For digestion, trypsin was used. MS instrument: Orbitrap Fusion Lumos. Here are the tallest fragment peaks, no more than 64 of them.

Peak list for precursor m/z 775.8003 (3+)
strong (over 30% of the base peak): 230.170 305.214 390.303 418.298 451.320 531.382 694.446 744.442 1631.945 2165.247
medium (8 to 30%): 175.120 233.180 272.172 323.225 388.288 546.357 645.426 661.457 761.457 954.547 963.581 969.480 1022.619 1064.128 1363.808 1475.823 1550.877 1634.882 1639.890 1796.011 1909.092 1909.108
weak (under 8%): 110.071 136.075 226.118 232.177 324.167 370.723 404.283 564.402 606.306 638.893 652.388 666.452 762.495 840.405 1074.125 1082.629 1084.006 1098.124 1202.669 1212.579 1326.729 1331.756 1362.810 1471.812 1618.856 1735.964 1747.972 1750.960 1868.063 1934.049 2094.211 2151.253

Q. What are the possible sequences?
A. [+304.2071]-IIYPTAPSRPYTPLK[+304.2071]
Confidence: secure, 99%
Other contenders: none found

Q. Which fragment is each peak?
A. {"imm Y": 136.075, "whole tag": 305.214, "a1": 390.303, "b1": 418.298, "y1": 451.320, "b2": 531.382, "y2": 564.402, "b9²⁺": 652.388, "y3": 661.457, "a3": 666.452, "b3": 694.446, "y14²⁺": 954.547, "b6": 963.581, "y6": 1022.619, "y9": 1362.810, "y12": 1631.945}